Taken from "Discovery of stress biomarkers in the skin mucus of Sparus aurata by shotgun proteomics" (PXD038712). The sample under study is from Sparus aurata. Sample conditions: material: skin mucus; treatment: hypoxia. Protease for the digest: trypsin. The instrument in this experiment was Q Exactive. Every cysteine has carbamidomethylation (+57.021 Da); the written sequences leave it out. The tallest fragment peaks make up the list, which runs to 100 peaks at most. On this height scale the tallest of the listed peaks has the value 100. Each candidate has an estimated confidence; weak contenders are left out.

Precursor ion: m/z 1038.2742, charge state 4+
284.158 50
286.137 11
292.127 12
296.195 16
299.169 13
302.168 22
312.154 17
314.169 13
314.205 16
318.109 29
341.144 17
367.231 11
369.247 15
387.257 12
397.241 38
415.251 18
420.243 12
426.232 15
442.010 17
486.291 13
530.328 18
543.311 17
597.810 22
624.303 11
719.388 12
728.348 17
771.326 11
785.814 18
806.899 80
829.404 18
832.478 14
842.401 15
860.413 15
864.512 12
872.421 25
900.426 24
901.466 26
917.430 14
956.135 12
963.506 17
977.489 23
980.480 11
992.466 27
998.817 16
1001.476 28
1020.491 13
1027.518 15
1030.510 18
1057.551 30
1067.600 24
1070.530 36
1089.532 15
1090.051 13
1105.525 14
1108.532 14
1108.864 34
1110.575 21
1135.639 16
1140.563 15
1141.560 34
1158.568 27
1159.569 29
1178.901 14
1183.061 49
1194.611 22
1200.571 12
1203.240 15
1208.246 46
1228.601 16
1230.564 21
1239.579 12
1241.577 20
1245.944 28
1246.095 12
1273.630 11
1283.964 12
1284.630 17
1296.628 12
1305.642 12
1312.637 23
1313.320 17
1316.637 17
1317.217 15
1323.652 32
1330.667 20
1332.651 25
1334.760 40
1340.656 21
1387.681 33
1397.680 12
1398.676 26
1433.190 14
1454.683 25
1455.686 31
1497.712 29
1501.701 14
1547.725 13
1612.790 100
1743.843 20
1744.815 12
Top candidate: LTSLLAEVDTIEADSVKPLDDCQSLIEHGVGQADELLR, strong, 90%
PTMs: only the fixed ones | Formula: C177H293N47O65S | Calculated monoisotopic mass: 4149.0787 Da | Explained intensity: 32% | Backbone bonds with an ion: 17 of 37 | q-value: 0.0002 | Protein: Cytokine receptor-like factor 3 (LOC115575493, A0A671X5X8) | Protein positions: 70-107 | Species: Sparus aurata | Residues the ladder does not order: L1-T2, A6-E7, D9-I11, D14-S15, V16-K17, P18-D20, D21-I26, G29-V30, G31-D34, E35-R38
Marked peaks:
b3-H2O: 284.158
int. SLL-H2O: 296.195
b3: 302.168
y5-H2O 2+: 314.169
int. SLL: 314.205
a4: 387.257
b4-H2O: 397.241
b4: 415.251
y4: 530.328
y11 2+: 597.810
y8: 901.466
y27 3+: 998.817
y18 2+: 1020.491
y10: 1057.551
y30 3+: 1108.532
y30 3+ 13C: 1108.864
y31 3+: 1141.560
y21 2+: 1183.061
y11: 1194.611
y33 3+: 1208.246
y34 3+: 1245.944
y23 2+: 1296.628
y12-H2O: 1305.642
y36 3+: 1312.637
y12: 1323.652
y25 2+: 1397.680
y26 2+: 1433.190
y27 2+: 1497.712
b33-NH3 2+: 1744.815